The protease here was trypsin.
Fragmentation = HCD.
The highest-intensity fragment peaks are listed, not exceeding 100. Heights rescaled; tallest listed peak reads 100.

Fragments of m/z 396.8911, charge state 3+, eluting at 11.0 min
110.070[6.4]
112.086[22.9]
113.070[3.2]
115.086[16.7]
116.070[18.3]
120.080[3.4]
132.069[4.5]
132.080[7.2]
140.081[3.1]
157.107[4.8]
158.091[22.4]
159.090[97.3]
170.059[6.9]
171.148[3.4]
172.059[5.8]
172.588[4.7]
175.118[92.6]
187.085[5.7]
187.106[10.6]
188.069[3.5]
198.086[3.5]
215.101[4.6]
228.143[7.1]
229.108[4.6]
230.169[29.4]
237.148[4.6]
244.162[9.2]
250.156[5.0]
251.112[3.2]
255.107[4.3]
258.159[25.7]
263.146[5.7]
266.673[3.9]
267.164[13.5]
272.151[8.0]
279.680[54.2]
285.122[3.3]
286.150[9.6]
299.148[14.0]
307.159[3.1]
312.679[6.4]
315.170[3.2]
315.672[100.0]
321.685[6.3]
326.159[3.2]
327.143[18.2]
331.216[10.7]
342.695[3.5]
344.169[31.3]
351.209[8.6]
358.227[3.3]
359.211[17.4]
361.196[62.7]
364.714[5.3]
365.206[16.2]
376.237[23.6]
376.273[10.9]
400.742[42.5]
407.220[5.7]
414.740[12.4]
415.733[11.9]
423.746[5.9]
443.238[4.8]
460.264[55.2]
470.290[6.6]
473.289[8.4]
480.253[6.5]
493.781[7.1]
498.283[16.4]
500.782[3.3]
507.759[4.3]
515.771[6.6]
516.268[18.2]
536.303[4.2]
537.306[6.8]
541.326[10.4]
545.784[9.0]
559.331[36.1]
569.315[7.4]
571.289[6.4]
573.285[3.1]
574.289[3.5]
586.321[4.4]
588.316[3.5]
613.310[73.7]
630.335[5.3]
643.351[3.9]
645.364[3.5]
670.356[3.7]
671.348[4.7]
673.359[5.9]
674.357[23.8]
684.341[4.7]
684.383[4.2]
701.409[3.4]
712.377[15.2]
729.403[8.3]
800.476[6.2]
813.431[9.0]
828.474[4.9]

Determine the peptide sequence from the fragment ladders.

The precursor appears at m/z 396.8911 with charge 3+; its neutral mass is 1187.651 Da.

y ladder, starting at 19.018 for water plus a proton, read from the C-terminus:
y1 175.118: +156.100 = R
y2 361.196: +186.078 = W
y3 460.264: +99.068 = V
y4 559.331: +99.067 = V
y5 674.357: +115.026 = D
Whole peptide (MH+) minus the last y ion: 514.30 = possibly E + R, or V + W, after taking off the terminal +229.16 (order not shown)

b ladder from the N-terminus, baseline proton = 1.007:
b1 359.211: +358.204 = E with the terminal +229.16
b3 630.335: +271.124 = possibly D + R (order not shown)
b4 729.403: +99.068 = V
b5 828.474: +99.071 = V
Taking water and the last b ion from MH+ leaves 342.17 = possibly R + W (order not shown)

The complement of y 674.357 lies 156.10 from b 359.211: R

[TMT6plex]-ERDVVWR, calculated mass 1187.661 Da, is the peptide that was matched.

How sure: 99%
Peak assignments:
112.086	R-17 immonium
157.107	y1-18
158.091	y1-17
159.090	W immonium
172.588	y2-17(2+)
175.118	y1
187.106	internal DV-28
215.101	internal DV
230.169	tag ion
258.159	b2(2+)
307.159	b3-17(2+)
315.672	b3(2+)
331.216	a1
344.169	y2-17
359.211	b1
361.196	y2
365.206	b4(2+)
407.220	y6-17(2+)
414.740	b5(2+)
415.733	y6(2+)
443.238	y3-17
460.264	y3
498.283	b2-17
559.331	y4
613.310	b3-17
630.335	b3
674.357	y5
701.409	a4
712.377	b4-17
729.403	b4
800.476	a5
813.431	y6-17
828.474	b5